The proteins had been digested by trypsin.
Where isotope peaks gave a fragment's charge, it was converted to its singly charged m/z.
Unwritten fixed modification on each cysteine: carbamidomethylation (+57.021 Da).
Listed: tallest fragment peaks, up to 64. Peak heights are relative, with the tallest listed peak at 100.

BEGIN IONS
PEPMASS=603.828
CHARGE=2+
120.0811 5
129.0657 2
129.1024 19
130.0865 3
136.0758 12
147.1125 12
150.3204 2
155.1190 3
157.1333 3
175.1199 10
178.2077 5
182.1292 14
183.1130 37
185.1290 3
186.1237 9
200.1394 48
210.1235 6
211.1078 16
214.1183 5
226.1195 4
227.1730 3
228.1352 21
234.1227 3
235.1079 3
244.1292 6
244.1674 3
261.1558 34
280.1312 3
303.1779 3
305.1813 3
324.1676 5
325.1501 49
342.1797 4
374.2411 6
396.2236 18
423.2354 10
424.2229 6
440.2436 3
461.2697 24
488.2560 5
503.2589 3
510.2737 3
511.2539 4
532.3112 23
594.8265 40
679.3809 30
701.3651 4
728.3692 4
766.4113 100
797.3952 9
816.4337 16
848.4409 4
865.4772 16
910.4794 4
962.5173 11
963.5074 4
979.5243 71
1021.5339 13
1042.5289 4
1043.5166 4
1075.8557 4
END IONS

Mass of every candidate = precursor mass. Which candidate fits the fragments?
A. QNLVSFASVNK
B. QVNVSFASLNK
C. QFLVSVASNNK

B: QVNVSFASLNK.

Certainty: confident, 99%
Peak labels: 120.08 = F immonium, 129.10 = y1-H2O, 130.09 = y1-NH3, 147.11 = y1, 186.12 = int. VN-CO, 200.14 = a2, 210.12 = b2-H2O, 211.11 = b2-NH3, 214.12 = int. VN, 228.14 = b2, 235.11 = int. SF, 244.13 = y2-NH3, 261.16 = y2, 324.17 = b3-H2O, 325.15 = b3-NH3, 342.18 = b3, 374.24 = y3, 423.24 = b4-H2O, 424.22 = b4-NH3, 461.27 = y4, 510.27 = b5-H2O, 511.25 = b5-NH3, 532.31 = y5, 594.83 = p-H2O^2, 679.38 = y6, 728.37 = b7-H2O, 766.41 = y7, 865.48 = y8, 979.52 = y9, 1042.53 = b10-H2O, 1043.52 = b10-NH3